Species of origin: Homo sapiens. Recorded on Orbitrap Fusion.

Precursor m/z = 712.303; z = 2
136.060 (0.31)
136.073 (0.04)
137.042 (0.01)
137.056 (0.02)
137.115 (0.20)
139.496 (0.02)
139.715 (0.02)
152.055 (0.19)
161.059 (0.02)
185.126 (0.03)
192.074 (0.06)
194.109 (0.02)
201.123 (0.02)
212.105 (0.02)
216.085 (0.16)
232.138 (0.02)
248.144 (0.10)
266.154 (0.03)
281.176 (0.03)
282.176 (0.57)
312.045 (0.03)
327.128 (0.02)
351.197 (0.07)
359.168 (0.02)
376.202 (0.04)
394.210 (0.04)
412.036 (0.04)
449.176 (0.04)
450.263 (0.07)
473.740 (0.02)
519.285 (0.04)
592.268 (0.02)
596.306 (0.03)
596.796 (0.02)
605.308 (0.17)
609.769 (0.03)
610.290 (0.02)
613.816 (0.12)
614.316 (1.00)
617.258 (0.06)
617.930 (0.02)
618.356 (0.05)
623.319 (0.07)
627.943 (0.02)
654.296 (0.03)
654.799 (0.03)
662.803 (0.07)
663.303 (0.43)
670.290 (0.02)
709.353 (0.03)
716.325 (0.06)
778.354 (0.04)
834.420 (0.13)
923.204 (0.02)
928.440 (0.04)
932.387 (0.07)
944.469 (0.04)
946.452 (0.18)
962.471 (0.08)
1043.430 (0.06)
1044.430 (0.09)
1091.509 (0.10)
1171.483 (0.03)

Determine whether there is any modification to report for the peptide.
Yes. Mods: a heavy SILAC label on K1, phosphorylation on S7, phosphorylation on S9 and a heavy SILAC label on R11.

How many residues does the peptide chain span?
11 residues long.

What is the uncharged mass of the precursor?
Take the m/z, subtract 1.00728, multiply what remains by 2, and you get 1422.591 Da.

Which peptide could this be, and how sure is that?
K[+8.0142]EQSEVS[+79.9663]VS[+79.9663]PR[+10.0083] (0.99)

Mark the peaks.
185.126	y1
248.144	b2-H2O
266.154	b2
282.176	y2
351.197	y3-H3PO4
376.202	b3-H2O
394.210	b3
449.176	y3
450.263	y4-H3PO4
592.268	b5-H2O
610.290	b5
617.258	y5-H3PO4
663.303	prec-H3PO4++
709.353	b6
716.325	y6-H3PO4
778.354	b7-H3PO4
932.387	y8-H3PO4
1044.430	b9-H3PO4